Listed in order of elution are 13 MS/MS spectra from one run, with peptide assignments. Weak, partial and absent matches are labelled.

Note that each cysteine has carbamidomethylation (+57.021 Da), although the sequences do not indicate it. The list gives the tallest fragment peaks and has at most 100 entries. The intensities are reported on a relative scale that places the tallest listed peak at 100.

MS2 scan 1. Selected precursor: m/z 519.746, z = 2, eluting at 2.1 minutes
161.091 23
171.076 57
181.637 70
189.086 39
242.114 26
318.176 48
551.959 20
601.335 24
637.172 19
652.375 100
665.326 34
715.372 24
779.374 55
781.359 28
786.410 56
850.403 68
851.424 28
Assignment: STANM[Oxidation]SLGGGK, 0.90
Chemical formula: C40H71N13O17S
Cleavages seen: 4 of 10
Marked peaks: 318.176 y4+, 665.326 y7+, 779.374 y8+, 850.403 y9+, 189.086 b2+, 715.372 y8-CH4SO+, 786.410 y9-CH4SO+, 171.076 b2-H2O+, 242.114 b3-H2O+, 161.091 a2+

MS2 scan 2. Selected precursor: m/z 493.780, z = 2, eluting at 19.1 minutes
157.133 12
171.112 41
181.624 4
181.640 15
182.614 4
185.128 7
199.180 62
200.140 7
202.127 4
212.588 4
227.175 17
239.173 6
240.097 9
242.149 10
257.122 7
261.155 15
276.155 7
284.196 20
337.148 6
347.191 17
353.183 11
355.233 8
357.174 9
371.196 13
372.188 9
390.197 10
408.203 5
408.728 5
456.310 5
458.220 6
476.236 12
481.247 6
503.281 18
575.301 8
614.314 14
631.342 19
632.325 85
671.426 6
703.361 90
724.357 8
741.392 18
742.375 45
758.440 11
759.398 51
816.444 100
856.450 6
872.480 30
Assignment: AVLAGVEAEK, 0.99
Chemical formula: C43H75N11O15
Cleavages seen: 7 of 9
Marked peaks: 276.155 y2+, 347.191 y3+, 476.236 y4+, 575.301 y5+, 632.325 y6+, 703.361 y7+, 816.444 y8+, 408.728 y8++, 171.112 b2+, 284.196 b3+, 355.233 b4+, 458.220 y4-H2O+, 614.314 y6-H2O+, 157.133 internal LA-CO, 185.128 internal LA, 242.149 internal LAG, 357.174 internal AGVE

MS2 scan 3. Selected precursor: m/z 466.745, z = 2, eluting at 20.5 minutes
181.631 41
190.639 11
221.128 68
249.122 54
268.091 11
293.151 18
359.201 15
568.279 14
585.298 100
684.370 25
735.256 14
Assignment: TFVPESPR, 0.75; else something else, 0.25
Marked peaks: 359.201 y3+, 585.298 y5+, 293.151 y5++, 684.370 y6+, 249.122 b2+, 568.279 y5-NH3+, 221.128 a2+

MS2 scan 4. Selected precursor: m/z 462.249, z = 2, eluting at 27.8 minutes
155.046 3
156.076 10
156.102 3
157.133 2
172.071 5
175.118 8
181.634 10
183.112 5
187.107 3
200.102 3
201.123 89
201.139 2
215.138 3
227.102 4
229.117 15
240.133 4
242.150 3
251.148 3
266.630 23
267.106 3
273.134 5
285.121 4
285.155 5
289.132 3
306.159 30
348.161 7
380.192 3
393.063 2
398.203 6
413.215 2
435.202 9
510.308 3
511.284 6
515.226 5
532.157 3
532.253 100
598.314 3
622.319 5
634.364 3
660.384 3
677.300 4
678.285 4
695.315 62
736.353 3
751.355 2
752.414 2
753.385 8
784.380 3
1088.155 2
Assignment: GNLQILEH, 0.90
Chemical formula: C40H66N12O13
Cleavages seen: 6 of 7
Marked peaks: 156.076 y1+, 285.121 y2+, 398.203 y3+, 511.284 y4+, 172.071 b2+, 285.155 b3+, 413.215 b4+, 267.106 y2-H2O+, 380.192 y3-H2O+, 622.319 y5-NH3+, 155.046 b2-NH3+

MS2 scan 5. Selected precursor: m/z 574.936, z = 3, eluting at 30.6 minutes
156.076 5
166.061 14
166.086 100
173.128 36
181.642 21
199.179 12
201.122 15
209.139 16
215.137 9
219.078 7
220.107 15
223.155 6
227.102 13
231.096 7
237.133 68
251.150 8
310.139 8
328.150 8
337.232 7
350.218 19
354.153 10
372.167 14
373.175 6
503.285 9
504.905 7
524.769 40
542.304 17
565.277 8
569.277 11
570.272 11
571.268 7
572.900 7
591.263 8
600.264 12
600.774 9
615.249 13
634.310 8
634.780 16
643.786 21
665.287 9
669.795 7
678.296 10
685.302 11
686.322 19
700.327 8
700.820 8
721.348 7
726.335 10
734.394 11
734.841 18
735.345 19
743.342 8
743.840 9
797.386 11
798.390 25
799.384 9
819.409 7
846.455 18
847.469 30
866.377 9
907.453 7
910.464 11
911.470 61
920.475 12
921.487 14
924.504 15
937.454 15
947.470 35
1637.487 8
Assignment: SFHNEKPETESLSAF, 0.99
Chemical formula: C76H111N19O27
Cleavages seen: 8 of 14
Marked peaks: 166.086 y1+, 372.167 b3+, 615.249 b5+, 743.342 b6+, 600.264 b10++, 643.786 b11++, 700.327 b12++, 743.840 b13++, 354.153 b3-H2O+, 591.263 b10-H2O++, 634.780 b11-H2O++, 734.841 b13-H2O++, 310.139 internal PET-H2O, 328.150 internal PET, 735.345 b13-H2O++ isotope

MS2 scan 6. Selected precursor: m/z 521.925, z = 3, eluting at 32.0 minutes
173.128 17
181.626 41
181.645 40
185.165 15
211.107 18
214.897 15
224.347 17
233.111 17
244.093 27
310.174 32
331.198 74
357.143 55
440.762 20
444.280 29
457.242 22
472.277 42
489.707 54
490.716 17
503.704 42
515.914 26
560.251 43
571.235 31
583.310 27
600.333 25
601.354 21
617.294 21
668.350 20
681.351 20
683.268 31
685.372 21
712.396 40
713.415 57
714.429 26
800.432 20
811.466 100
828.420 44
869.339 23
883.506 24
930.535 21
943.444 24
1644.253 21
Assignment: DSDHVEWHIIPSK selected as M+1, 0.75; else something else, 0.25
Marked peaks: 331.198 y3+, 444.280 y4+, 440.762 y7++, 683.268 b6+, 869.339 b7+, 503.704 b8++, 560.251 b9++, 515.914 parent-NH3+++

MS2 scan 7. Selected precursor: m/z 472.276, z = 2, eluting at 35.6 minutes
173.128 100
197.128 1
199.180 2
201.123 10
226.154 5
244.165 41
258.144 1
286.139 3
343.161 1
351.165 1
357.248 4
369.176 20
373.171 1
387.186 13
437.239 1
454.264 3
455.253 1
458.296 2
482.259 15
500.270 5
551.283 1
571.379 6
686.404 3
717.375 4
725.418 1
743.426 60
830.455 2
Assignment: SIGDLTIPK, 0.99
Chemical formula: C42H74N10O14
Cleavages seen: 6 of 8
Marked peaks: 244.165 y2+, 357.248 y3+, 458.296 y4+, 571.379 y5+, 686.404 y6+, 743.426 y7+, 201.123 b2+, 258.144 b3+, 373.171 b4+, 226.154 y2-H2O+, 725.418 y7-H2O+, 173.128 a2+, 286.139 internal IGD, 387.186 internal GDLT

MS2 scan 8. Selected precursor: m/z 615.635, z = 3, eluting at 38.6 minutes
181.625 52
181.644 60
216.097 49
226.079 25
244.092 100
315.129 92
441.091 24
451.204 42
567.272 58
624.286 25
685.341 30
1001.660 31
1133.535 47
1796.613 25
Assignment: NEALGLNPPHGLDM[Oxidation]HIT, 0.90
Chemical formula: C79H125N23O26S
Cleavages seen: 4 of 16
Marked peaks: 1133.535 y10+, 567.272 y10++, 624.286 y11++, 244.092 b2+, 315.129 b3+, 226.079 b2-H2O+, 216.097 a2+

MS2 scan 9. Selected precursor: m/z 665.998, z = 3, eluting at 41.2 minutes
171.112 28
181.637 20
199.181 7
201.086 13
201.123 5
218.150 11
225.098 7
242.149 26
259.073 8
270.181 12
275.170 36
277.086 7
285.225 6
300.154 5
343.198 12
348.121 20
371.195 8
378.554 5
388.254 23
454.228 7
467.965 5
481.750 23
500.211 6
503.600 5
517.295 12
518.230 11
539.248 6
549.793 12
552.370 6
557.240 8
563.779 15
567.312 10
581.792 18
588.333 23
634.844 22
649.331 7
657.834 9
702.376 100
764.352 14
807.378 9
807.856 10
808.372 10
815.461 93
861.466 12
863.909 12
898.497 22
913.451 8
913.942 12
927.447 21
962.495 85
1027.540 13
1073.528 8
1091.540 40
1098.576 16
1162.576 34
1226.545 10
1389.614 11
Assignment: GLVISHYTDEYSHYLAK, 0.55; else something else, 0.45
Marked peaks: 218.150 y2+, 1226.545 y10+, 1389.614 y11+, 807.378 y13++, 863.909 y14++, 913.451 y15++, 171.112 b2+, 270.181 b3+, 201.123 y2-NH3+

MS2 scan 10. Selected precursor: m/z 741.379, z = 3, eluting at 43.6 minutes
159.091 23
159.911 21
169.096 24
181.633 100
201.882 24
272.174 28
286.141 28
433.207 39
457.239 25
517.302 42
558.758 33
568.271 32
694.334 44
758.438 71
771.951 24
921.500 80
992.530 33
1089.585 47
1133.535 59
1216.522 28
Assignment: WIEHQPLNDPAYIQLQEK, 0.90
Chemical formula: C102H152N26O30
Cleavages seen: 6 of 17
Marked peaks: 517.302 y4+, 758.438 y6+, 921.500 y7+, 992.530 y8+, 1089.585 y9+, 694.334 b5+, 1133.535 b9+, 558.758 b9-NH3++, 272.174 a2+, 169.096 internal PA, 159.091 imm. W

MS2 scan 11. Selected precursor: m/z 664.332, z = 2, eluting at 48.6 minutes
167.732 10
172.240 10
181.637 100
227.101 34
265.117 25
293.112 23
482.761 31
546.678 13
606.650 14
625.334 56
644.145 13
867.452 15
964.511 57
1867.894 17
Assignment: EYAPEIPYFAK, 0.90
Chemical formula: C65H90N12O18
Cleavages seen: 4 of 10
Marked peaks: 625.334 y5+, 867.452 y7+, 964.511 y8+, 482.761 y8++, 293.112 b2+, 265.117 a2+, 227.101 internal PE

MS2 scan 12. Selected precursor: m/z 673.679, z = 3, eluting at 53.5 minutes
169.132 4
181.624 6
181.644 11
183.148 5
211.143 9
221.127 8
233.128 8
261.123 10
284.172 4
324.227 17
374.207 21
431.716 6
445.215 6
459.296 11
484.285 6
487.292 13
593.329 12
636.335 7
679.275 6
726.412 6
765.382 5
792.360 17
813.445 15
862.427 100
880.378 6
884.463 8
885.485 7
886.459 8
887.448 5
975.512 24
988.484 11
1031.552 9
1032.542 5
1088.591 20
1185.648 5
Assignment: SYAGHYIPVFASEILSHK, 0.90
Chemical formula: C95H139N23O26
Cleavages seen: 8 of 17
Marked peaks: 284.172 y2+, 484.285 y4+, 726.412 y6+, 813.445 y7+, 1031.552 y9+, 679.275 b6+, 792.360 b7+, 445.215 b8++, 988.484 b9+

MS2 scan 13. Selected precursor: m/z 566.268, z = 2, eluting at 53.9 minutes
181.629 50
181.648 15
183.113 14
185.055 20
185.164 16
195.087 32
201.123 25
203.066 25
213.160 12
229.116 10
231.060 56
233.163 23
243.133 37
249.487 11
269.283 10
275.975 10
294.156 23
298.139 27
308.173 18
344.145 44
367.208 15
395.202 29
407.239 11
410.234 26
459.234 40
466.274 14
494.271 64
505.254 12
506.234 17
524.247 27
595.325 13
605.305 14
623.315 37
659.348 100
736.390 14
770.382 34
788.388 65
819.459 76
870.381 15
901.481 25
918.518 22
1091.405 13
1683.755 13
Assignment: DDLESLGHVF, 0.85; else something else, 0.15
Chemical formula: C50H74N12O18
Cleavages seen: 4 of 9
Marked peaks: 459.234 y4+, 659.348 y6+, 788.388 y7+, 901.481 y8+, 231.060 b2+, 344.145 b3+, 770.382 y7-H2O+, 203.066 a2+, 294.156 internal GHV, 308.173 internal LGH, 395.202 internal SLGH, 407.239 internal LGHV

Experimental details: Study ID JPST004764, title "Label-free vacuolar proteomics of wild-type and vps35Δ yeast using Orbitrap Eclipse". The sample is from Saccharomyces cerevisiae. Sample details: strain: BY4741; material: isolated vacuoles; genotype: wild type; time: stationary phase. Peptides were generated by digestion with trypsin. Spectra from Orbitrap Eclipse, fragmentation method HCD.